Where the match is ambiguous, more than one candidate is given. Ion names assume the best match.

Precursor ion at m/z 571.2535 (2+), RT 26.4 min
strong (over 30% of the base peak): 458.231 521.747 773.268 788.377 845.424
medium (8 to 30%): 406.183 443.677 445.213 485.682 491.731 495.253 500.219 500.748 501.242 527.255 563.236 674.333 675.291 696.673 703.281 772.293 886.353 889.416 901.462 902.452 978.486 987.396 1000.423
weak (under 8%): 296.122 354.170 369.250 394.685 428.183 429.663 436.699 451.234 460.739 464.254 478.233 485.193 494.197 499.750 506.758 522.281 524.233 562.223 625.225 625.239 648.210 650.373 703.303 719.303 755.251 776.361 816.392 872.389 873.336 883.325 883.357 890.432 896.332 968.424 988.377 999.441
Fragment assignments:
773.268,y(7)
886.353,y(8) +I
443.677,y(8)++
999.441,y(9) +I
500.219,y(9)++
369.250,b(4)
675.291,y(7)-H3PO4
755.251,y(7)-H2O
788.377,y(8)-H3PO4
394.685,y(8)-H3PO4++
901.462,y(9)-H3PO4
451.234,y(9)-H3PO4++
522.281,p-H3PO4++
Peptide candidates:
  AAIIS(+79.97)AEGDSK 70%
  AAIISAEGDS(+79.97)K 20%
Protein: Prohibitin 1 (PHB1, P35232) | Observed mass: 1140.492 Da

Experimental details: The biological source of the sample is Homo sapiens. Digestion was done with trypsin. Which instrument? autoflex.